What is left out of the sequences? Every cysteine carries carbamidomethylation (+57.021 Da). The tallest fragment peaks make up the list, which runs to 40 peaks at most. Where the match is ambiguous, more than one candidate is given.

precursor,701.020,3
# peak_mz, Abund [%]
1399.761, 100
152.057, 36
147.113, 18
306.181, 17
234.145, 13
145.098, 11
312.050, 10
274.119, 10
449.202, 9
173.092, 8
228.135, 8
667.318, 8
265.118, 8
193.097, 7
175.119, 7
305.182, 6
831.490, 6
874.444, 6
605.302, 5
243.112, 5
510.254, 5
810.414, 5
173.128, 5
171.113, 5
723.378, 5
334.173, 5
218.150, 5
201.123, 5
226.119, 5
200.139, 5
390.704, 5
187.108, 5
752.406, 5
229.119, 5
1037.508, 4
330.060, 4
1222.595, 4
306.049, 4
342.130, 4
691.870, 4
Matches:
1) TANKDHLVNAYNHLFESK (99%)
Modified residues: none
Backbone bonds with an ion: 9 of 17
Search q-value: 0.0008
Protein's organism: Mus musculus
Neutral mass: 2100.038 Da
Residues whose order the peaks leave open: T1-A2, N3-H6, N9-A10, N12-L14, F15-E16
Assigned peaks:
mz,ion
147.113,y1
234.145,y2
510.254,y4
874.444,y7
1037.508,y8
1222.595,y10
173.092,b2
667.318,b6
390.704,b7++
605.302,b11-H2O++
145.098,a2

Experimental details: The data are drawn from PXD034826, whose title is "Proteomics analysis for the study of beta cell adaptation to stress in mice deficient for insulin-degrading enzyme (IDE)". The sample was sourced from Mus musculus. Sample conditions: strain: NOD; material: pancreatic islets. Proteolysis was carried out with trypsin. The data come from timsTOF. The software merged each recognised isotope cluster into one peak at charge 1.